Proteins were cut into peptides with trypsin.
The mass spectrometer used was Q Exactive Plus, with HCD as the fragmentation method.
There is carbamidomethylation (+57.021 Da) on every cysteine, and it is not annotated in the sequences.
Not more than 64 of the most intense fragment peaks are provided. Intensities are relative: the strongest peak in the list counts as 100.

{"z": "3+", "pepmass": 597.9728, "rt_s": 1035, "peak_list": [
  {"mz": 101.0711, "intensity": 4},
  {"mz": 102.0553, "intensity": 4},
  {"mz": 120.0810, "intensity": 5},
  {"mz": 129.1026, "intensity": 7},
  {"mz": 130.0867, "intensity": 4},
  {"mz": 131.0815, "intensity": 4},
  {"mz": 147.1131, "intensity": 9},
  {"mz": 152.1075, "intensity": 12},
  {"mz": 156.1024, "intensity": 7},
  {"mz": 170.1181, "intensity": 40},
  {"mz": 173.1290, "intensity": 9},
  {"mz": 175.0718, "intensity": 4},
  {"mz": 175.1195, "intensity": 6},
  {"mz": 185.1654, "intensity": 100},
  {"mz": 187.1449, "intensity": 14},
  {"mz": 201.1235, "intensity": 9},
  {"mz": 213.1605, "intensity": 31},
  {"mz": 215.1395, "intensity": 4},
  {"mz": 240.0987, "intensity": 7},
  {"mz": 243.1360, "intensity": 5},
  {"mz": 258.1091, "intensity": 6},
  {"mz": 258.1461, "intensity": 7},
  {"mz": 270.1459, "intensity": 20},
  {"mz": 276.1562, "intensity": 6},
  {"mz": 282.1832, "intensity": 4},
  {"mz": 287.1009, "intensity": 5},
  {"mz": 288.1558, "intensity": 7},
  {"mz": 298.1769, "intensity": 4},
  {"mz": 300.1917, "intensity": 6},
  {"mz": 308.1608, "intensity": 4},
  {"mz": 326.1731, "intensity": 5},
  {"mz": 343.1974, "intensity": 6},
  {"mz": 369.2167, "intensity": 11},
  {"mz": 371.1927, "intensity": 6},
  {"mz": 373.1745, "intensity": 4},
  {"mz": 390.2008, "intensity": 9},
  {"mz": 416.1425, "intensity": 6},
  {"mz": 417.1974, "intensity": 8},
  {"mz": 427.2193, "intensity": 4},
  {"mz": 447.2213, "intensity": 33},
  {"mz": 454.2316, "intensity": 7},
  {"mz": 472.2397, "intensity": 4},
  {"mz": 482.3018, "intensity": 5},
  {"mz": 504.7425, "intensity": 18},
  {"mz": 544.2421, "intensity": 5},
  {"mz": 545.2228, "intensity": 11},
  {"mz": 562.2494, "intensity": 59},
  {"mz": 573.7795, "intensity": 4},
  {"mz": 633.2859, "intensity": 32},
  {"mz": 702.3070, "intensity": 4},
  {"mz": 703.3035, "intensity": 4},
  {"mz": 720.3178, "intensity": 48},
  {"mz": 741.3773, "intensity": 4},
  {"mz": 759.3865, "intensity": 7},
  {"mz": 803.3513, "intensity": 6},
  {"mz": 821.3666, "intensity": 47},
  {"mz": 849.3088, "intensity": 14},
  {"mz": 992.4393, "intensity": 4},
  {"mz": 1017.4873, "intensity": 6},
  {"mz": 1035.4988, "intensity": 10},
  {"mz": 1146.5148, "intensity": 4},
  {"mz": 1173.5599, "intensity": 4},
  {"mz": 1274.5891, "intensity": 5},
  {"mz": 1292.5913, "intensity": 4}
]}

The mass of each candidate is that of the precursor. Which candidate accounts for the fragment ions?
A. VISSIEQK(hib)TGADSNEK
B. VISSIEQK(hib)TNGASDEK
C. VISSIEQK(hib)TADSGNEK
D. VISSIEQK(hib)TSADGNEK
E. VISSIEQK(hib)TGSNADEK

D, that is, VISSIEQK(hib)TSADGNEK.

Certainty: 0.90
Ions assigned:
| m/z | ion |
|---|---|
| 185.1654 | a(2)+ |
| 562.2494 | y(5)+ |
| 720.3178 | y(7)+ |
| 821.3666 | y(8)+ |
| 447.2213 | y(4)+ |
| 633.2859 | y(6)+ |
| 213.1605 | b(2)+ |
| 270.1459 | internal ISS-H2O |
| 369.2167 | b(4)-H2O+ |
| 545.2228 | y(5)-NH3+ |
| 1035.4988 | y(9)+ |
| 173.1290 | internal IS-CO |
| 147.1131 | y(1)+ |
| 390.2008 | y(3)+ |
| 201.1235 | internal IS |
| 417.1974 | internal SSIE |
| 240.0987 | internal EQ-H2O |
| 288.1558 | internal ISS |
| 258.1461 | y(2)-H2O+ |
| 129.1026 | y(1)-H2O+ |
| 454.2316 | internal EQK(hib)-H2O |
| 803.3513 | y(8)-H2O+ |
| 258.1091 | internal EQ |
| 416.1425 | internal DGNE |
| 1017.4873 | y(9)-H2O+ |
| 371.1927 | internal IEQ |
| 300.1917 | b(3)+ |
| 343.1974 | internal QK(hib) |
| 276.1562 | y(2)+ |
| 243.1360 | internal IE |
| 482.3018 | b(5)-H2O+ |
| 287.1009 | internal DGN |
| 544.2421 | y(5)-H2O+ |
| 1274.5891 | y(11)-H2O+ |
| 101.0711 | imm. Q |
| 175.0718 | internal SS |
| 215.1395 | internal IE-CO |
| 282.1832 | b(3)-H2O+ |
| 130.0867 | y(1)-NH3+ |
| 1292.5913 | y(11)+ |
| 472.2397 | internal EQK(hib) |
| 102.0553 | imm. E |
| 373.1745 | y(3)-NH3+ |
| 702.3070 | y(7)-H2O+ |